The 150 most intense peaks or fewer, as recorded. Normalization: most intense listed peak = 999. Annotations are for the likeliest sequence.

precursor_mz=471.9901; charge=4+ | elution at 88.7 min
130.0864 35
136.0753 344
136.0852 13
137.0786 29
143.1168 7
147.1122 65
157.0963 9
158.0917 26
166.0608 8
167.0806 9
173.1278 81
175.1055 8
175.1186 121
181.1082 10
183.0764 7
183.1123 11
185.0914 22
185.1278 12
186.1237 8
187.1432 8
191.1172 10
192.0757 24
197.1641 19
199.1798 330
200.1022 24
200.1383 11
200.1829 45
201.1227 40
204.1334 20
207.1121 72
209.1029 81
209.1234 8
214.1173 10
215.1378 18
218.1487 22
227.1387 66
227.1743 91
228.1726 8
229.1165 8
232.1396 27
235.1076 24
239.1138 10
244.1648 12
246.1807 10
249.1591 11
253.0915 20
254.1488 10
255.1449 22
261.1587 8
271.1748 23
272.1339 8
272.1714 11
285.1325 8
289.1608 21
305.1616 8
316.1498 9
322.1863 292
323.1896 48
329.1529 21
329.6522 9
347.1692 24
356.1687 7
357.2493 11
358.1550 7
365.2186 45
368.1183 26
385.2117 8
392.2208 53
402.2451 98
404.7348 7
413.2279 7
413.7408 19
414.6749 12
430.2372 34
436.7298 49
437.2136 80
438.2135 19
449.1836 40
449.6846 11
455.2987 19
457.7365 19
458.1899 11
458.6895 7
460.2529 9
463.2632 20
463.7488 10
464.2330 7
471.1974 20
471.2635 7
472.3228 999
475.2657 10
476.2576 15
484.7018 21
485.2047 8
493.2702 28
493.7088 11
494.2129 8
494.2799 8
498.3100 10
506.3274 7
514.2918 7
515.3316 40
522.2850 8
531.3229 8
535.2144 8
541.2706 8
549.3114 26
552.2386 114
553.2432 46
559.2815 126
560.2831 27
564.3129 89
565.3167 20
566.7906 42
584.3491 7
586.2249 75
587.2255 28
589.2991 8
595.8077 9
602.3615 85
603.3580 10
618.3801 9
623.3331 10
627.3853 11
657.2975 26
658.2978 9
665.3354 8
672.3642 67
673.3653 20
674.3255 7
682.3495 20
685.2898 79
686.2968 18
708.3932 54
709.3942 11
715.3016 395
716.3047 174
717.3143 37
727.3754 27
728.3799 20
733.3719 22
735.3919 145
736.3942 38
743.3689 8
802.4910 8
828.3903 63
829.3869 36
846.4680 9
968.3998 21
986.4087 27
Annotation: 175.1186 is y1 | 289.1608 is y2 | 402.2451 is y3 | 515.3316 is y4 | 602.3615 is y5 | 239.1138 is b2 | 414.6749 is b7^2 | 458.1899 is b8^2 | 986.4087 is b9 | 493.7088 is b9^2 | 158.0917 is y1-17 | 272.1339 is y2-17 | 584.3491 is y5-18 | 449.1836 is b8-18^2 | 968.3998 is b9-18 | 484.7018 is b9-18^2 | 449.6846 is b8-18^2 isotope | 458.6895 is b8^2 isotope | 485.2047 is b9-18^2 isotope | 494.2129 is b9^2 isotope
ID: THFHSAM[Oxidation]SAPSLSLLNR [strong, 90%]
Chemical formula: C81H129N25O25S
Monoisotopic mass: 1883.9312 Da
Explained intensity: 9%
Bond coverage: 9 of 16
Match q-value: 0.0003
Organism: Saccharomyces cerevisiae
Measured neutral mass: 1883.931 Da
Residues whose order the peaks leave open: T1-H2, F3-M7, P10-L12

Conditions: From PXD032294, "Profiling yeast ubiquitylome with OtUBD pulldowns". Sample origin: Saccharomyces cerevisiae. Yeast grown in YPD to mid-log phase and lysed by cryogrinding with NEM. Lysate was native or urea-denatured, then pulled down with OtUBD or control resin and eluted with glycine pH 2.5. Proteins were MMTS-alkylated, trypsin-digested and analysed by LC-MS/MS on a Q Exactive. Digestion of the proteins employed trypsin. The instrument in this experiment was Q Exactive.